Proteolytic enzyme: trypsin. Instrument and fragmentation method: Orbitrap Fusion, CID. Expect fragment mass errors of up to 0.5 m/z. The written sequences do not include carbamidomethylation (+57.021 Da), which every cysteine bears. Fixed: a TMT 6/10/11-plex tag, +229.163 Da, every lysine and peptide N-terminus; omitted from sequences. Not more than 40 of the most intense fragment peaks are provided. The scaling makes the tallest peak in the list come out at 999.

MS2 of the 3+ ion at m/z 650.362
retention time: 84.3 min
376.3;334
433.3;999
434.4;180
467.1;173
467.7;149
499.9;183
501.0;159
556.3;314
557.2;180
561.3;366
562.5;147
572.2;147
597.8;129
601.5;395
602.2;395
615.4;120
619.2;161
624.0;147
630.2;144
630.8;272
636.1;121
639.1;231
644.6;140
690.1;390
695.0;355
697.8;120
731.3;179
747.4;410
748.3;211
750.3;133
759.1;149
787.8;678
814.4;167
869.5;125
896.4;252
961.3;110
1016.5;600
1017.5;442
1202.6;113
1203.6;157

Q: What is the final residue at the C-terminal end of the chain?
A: Lysine, i.e. K.

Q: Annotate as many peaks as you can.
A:
mz,ion
376.3,y1
433.3,y2
561.3,y3
747.4,y5
467.1,y6^2+
697.8,y10^2+
556.3,b3
869.5,b6
1016.5,b7
1202.6,b8
602.2,b8^2+
630.8,b9^2+
695.0,b10^2+
759.1,b11^2+
787.8,b12^2+
499.9,b7-H2O^2+
644.6,parent-H2O^3+
434.4,y2 isotope
562.5,y3 isotope
748.3,y5 isotope
1017.5,b7 isotope

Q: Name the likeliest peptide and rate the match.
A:
1. INVPDTFWGEQGK [99%]

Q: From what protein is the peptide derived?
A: Acetyl-coenzyme A synthetase (acs, P27550), residues 32 to 44.

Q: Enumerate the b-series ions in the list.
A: b3, b6, b7, b8, b9, b10, b11 and b12.

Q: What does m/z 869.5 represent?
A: The annotation at m/z 869.5 is b6, which stands for the first 6 residues (INVPDT), charge 1+.